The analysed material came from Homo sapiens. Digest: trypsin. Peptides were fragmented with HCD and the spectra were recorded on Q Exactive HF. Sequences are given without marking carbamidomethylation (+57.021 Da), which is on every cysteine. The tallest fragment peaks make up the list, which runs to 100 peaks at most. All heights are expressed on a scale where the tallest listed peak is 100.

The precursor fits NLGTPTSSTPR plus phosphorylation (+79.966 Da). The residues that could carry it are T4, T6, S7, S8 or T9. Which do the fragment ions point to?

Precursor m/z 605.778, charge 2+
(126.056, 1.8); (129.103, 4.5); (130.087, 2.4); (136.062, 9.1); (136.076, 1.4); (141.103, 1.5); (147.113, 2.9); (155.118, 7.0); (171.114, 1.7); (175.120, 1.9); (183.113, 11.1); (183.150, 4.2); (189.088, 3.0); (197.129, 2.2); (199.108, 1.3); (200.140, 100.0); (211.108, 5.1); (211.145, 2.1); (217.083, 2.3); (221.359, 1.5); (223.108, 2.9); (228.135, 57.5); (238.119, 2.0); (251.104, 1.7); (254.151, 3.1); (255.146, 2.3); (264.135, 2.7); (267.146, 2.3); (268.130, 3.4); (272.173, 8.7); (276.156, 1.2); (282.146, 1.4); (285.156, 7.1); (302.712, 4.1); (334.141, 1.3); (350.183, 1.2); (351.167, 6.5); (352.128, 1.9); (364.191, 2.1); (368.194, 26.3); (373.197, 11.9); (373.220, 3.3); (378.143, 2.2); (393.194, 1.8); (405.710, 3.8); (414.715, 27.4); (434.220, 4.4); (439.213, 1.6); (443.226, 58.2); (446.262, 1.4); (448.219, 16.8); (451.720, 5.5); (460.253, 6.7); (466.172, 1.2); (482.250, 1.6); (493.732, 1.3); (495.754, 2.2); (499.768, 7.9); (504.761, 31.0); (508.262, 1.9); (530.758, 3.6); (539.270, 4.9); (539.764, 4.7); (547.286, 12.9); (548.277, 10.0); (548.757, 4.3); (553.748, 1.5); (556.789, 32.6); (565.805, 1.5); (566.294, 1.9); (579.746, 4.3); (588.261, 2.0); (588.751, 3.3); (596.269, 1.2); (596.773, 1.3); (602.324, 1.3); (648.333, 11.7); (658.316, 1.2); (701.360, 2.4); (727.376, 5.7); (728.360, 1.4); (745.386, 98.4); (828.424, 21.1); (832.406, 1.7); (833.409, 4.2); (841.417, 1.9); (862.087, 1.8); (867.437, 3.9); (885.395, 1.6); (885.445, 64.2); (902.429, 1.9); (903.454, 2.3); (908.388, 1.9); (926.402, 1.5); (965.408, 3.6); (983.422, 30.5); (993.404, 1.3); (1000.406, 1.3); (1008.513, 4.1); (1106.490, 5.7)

Ion evidence (y7++ at 373.197, y6 at 648.333 and y7 at 745.386) fits T4, not T6. The ions y7++ at 373.197, y5 at 547.286 and y7 at 745.386 fit T4 and not S7. T4, not S8, is consistent with y7++ at 373.197, y5 at 547.286 and y7 at 745.386. Answer: T4 (NLGT[Phospho]PTSSTPR).

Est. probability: 0.99
Assignments:
175.120,y1
272.173,y2
373.220,y3
460.253,y4
547.286,y5
648.333,y6
745.386,y7
373.197,y7++
926.402,y8
983.422,y9
548.757,y10++
228.135,b2
285.156,b3
466.172,b4
255.146,y2-NH3
443.226,y4-NH3
727.376,y7-H2O
728.360,y7-NH3
364.191,y7-H2O++
828.424,y8-H3PO4
908.388,y8-H2O
414.715,y8-H3PO4++
885.445,y9-H3PO4
965.408,y9-H2O
499.768,y10-H3PO4++
211.108,b2-NH3
267.146,b3-H2O
268.130,b3-NH3
368.194,b4-H3PO4
566.294,b6-H3PO4
200.140,a2
556.789,prec-H3PO4++
596.773,prec-H2O++
171.114,internal LG
189.088,internal TS
199.108,internal PT
352.128,internal LGT[Phospho]